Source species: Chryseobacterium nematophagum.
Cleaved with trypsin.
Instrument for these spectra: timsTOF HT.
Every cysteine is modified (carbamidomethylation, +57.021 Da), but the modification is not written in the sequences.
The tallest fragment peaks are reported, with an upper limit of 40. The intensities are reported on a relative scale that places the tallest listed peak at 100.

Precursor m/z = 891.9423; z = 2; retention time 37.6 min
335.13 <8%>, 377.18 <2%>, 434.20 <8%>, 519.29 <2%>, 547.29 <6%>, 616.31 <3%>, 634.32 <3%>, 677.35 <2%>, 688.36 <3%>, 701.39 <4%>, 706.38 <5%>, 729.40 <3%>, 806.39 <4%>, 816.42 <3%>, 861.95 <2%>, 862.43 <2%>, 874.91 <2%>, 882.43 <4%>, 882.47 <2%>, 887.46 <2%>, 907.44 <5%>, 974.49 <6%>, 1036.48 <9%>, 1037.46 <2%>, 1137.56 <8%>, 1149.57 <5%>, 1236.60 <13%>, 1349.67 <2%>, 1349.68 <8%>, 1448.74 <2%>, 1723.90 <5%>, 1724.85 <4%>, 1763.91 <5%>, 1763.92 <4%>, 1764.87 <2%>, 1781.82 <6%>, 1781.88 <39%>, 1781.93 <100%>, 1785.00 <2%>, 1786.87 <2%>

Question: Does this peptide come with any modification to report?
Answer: No reportable modification.

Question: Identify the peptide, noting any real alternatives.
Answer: GNYVISIETENETVSK
Probability: 0.99

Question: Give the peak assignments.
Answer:
mz,ion
335.13,b3
434.20,b4
547.29,b5
616.31,b6-H2O
634.32,b6
677.35,y6
729.40,b7-H2O
806.39,y7
907.44,y8
1036.48,y9
1149.57,y10
1236.60,y11
1349.68,y12
1448.74,y13

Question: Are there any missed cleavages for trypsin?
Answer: Missed sites: 0.